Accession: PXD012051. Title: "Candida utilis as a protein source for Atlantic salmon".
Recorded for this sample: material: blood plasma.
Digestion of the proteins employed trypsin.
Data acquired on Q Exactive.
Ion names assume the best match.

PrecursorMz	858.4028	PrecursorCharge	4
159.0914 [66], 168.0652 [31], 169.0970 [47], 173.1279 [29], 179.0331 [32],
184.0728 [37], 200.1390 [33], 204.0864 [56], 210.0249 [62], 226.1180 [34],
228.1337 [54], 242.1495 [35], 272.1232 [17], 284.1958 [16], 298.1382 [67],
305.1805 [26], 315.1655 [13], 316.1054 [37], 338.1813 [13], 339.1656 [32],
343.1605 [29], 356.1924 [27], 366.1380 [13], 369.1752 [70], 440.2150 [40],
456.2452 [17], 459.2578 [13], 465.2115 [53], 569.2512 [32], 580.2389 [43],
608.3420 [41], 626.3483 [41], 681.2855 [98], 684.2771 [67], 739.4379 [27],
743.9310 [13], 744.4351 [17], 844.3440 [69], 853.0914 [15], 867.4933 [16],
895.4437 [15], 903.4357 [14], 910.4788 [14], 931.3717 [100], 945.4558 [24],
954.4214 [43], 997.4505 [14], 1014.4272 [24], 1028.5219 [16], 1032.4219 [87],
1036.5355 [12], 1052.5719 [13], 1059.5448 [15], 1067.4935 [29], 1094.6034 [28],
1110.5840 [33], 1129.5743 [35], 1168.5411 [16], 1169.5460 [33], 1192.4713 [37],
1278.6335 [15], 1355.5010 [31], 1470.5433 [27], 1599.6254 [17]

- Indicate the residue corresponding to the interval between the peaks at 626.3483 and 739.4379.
  Here the gap is 113.0896, a match for leucine or isoleucine (L/I) with its residue mass of 113.0841.

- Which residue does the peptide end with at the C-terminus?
  Lysine, symbol K.

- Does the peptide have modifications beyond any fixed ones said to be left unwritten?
  Yes, it is modified: carbamidomethylation on C23 and carbamidomethylation on C29.

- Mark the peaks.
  [(305.18, "y3"), (465.21, "y4"), (580.24, "y5"), (681.29, "y6"), (844.34, "y7"), (931.37, "y8"), (1032.42, "y9"), (1192.47, "y10"), (1355.50, "y11"), (1470.54, "y12"), (284.20, "b3"), (456.25, "b5"), (626.35, "b7"), (739.44, "b8"), (867.49, "b9"), (1094.60, "b11"), (200.14, "y2-H2O"), (1014.43, "y9-H2O"), (608.34, "b7-H2O"), (272.12, "int. AEA"), (298.14, "int. PAE"), (343.16, "int. IGDG"), (356.19, "int. QVQ"), (369.18, "int. APAE"), (440.22, "int. PAEAA"), (569.25, "int. PAEAAE")]

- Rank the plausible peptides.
  GLIGDGLIQVQVQAPAEAAEDYC(+57.02)TSYTDC(+57.02)SAK
Reliability: confident

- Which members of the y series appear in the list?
  y3, y4, y5, y6, y7, y8, y9, y10, y11 and y12.

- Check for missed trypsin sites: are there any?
  It has none.

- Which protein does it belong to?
  Protein LEG1 homolog (LOC106607754, A0A1S3S853), residues 144 to 175.